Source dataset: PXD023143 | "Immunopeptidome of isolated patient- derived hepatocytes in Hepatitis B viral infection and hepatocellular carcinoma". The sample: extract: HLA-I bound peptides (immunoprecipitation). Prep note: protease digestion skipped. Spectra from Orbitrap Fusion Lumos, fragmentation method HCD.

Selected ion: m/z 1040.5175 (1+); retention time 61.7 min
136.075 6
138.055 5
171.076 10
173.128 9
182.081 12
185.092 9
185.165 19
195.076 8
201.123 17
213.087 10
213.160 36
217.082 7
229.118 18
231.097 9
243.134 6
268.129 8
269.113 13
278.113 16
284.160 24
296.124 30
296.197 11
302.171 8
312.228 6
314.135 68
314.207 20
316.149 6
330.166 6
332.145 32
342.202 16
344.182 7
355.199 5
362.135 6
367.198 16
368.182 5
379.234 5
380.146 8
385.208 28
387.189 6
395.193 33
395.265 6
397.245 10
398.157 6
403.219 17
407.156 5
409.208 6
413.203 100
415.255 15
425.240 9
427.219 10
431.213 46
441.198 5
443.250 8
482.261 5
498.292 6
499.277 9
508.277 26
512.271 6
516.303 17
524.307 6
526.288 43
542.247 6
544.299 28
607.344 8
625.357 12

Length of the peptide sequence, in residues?
Length: 9 residues.

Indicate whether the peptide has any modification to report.
No, nothing to report.

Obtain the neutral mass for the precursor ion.
1039.510 Da, where the mass equals 1 times (m/z − 1.00728).

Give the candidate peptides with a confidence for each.
ETTVLVESY
Confidence: 99%

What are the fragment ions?
182.081 (y1), 269.113 (y2), 398.157 (y3), 231.097 (b2), 332.145 (b3), 431.213 (b4), 544.299 (b5), 380.146 (y3-H2O), 413.203 (b4-H2O), 526.288 (b5-H2O), 625.357 (b6-H2O), 403.219 (a4), 516.303 (a5), 284.160 (internal TTV-H2O), 296.197 (internal TVL-H2O), 302.171 (internal TTV), 312.228 (internal VLV), 314.207 (internal TVL), 316.149 (internal VES), 342.202 (internal LVE), 415.255 (internal TTVL), 136.075 (immonium Y)

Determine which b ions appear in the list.
b2, b3, b4 and b5.

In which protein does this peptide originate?
Actin-related protein 2 (ACTR2, P61160), residues 236 to 244.

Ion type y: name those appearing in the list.
y1, y2 and y3.

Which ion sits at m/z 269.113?
At m/z 269.113 the ion is y2, which denotes the last 2 residues (SY), charge 1+.